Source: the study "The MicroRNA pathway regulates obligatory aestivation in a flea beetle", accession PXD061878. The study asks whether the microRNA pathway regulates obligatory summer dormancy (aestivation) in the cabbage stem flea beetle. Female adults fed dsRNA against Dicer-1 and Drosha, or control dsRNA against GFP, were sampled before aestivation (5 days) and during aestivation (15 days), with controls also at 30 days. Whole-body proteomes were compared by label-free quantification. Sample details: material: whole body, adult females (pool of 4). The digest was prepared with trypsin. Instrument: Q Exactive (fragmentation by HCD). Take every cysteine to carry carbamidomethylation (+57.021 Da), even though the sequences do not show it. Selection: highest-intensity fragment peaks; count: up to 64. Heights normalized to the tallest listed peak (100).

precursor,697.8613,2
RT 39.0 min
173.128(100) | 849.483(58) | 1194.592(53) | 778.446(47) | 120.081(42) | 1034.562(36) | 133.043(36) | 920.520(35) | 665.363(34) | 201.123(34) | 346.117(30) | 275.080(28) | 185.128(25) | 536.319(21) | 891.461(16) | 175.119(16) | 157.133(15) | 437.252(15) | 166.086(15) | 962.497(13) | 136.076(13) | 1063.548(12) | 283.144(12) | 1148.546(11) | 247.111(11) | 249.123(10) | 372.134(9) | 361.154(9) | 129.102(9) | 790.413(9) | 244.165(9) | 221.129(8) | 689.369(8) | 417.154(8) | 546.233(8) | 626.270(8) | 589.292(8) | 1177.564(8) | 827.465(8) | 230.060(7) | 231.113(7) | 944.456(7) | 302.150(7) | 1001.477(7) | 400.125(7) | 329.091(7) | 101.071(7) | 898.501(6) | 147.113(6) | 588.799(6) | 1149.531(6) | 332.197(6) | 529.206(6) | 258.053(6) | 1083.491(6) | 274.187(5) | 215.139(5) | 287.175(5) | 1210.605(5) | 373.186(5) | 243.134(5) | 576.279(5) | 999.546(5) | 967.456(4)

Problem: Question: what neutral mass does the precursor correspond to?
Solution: 1393.708 Da, calculated as (m/z − 1.00728) × 2.

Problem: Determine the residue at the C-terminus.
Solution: Arginine (R).

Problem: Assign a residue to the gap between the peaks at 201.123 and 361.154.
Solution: Peak-to-peak difference 160.031; matches cysteine (C) with carbamidomethylation, residue mass 160.031.

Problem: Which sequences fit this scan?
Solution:
* TVCNAALEVYVR (0.99)

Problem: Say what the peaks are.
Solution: 133.043 -> Imm-C(cam), 136.076 -> Imm-Y, 157.133 -> internal AL-CO, 173.128 -> a2, 175.119 -> y1, 185.128 -> internal AL, 201.123 -> b2, 215.139 -> internal LE-CO, 243.134 -> internal LE, 274.187 -> y2, 275.080 -> internal CN, 346.117 -> internal CNA, 361.154 -> b3, 417.154 -> internal CNAA, 437.252 -> y3, 529.206 -> b5-NH3, 536.319 -> y4, 546.233 -> b5, 588.799 -> y10-H2O^2, 589.292 -> y10-NH3^2, 665.363 -> y5, 778.446 -> y6, 849.483 -> y7, 920.520 -> y8, 1034.562 -> y9, 1177.564 -> y10-NH3, 1194.592 -> y10

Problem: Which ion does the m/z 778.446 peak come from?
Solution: The m/z 778.446 peak is y6, meaning the last 6 residues (LEVYVR), charge 1+.

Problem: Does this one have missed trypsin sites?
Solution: No missed cleavages.